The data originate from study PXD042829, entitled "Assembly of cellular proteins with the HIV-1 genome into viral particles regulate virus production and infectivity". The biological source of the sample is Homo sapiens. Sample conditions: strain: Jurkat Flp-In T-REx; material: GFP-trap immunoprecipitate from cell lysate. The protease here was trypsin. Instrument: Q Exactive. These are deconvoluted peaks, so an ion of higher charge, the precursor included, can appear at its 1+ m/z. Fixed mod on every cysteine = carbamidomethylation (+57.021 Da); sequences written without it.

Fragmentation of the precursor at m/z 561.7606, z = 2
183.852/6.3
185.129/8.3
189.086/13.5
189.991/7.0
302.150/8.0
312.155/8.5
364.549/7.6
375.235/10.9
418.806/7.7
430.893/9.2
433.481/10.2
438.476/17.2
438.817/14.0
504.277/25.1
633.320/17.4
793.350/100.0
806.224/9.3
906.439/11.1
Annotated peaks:
375.24,y(3) +SLR
504.28,y(4) +E
633.32,y(5) +E
793.35,y(6) +C
906.44,y(7) +I
312.16,b(3)-H2O
189.09,a(2)
ID: DTICEESLR
Estimated probability: 0.99
Bond coverage: 5 of 8
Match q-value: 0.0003
Observed mass: 1121.507 Da
Residues whose order the peaks leave open: D1-T2, S7-R9